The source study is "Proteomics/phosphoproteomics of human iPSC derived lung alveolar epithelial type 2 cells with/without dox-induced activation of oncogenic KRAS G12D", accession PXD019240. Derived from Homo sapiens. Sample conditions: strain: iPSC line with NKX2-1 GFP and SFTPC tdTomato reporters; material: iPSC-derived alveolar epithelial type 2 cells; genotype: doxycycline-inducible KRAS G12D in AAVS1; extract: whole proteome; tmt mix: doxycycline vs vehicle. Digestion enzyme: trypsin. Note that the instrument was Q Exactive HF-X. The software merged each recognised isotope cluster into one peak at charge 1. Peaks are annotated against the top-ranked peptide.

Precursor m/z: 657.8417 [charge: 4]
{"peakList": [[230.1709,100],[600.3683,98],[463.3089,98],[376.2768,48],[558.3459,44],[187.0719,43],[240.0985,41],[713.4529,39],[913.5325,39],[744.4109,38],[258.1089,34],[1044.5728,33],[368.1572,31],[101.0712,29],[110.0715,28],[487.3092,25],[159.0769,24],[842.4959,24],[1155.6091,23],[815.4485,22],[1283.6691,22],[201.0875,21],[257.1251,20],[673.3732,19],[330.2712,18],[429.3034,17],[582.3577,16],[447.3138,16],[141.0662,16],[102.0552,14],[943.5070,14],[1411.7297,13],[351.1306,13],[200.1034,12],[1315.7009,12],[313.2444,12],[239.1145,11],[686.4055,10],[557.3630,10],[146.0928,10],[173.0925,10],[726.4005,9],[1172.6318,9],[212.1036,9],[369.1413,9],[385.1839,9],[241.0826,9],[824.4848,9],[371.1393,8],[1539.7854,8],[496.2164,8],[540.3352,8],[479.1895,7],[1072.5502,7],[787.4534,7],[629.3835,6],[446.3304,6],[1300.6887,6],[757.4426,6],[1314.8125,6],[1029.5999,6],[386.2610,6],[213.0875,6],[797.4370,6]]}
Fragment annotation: 376.28 y1; 463.31 y2; 600.37 y3; 713.45 y4; 842.50 y5; 913.53 y6; 1044.57 y7; 1172.63 y8; 1300.69 y9; 187.07 b2; 258.11 b3; 744.41 b5; 815.45 b6; 943.51 b7; 1072.55 b8; 582.36 y3-H2O; 824.48 y5-H2O; 1155.61 y8-NH3; 1283.67 y9-NH3; 1411.73 y10-NH3; 1539.79 y11-NH3; 240.10 b3-H2O; 369.14 b4-H2O; 726.40 b5-H2O; 797.44 b6-H2O; 159.08 a2; 787.45 a6; 173.09 internal AE-CO; 200.10 internal AQ; 201.09 internal AE; 257.13 internal QQ; 385.18 internal QQQ; 429.30 internal K[TMT6plex]A; 487.31 internal EK[TMT6plex]; 540.34 internal AEK[TMT6plex]-H2O; 557.36 internal K[TMT6plex]AQ; 558.35 internal AEK[TMT6plex]; 629.38 internal AEK[TMT6plex]A; 673.37 internal DAEK[TMT6plex]; 686.41 internal EK[TMT6plex]AQ; 101.07 Q immonium; 102.06 E immonium; 110.07 H immonium; 230.17 whole tag
Leading candidate: ADAEK[TMT6plex]AQEQQQQMAELHSK[TMT6plex], near certain
Modified residues: a TMT 6/10/11-plex tag on K5 and a TMT 6/10/11-plex tag on K19
Elemental formula: C104[13C]8H184N30[15N]2O38S
Backbone bonds with an ion: 15 of 18
From protein: Ribosome-binding protein 1 (RRBP1, Q9P2E9)
Order not shown by the fragments: A1-D2, E4-K5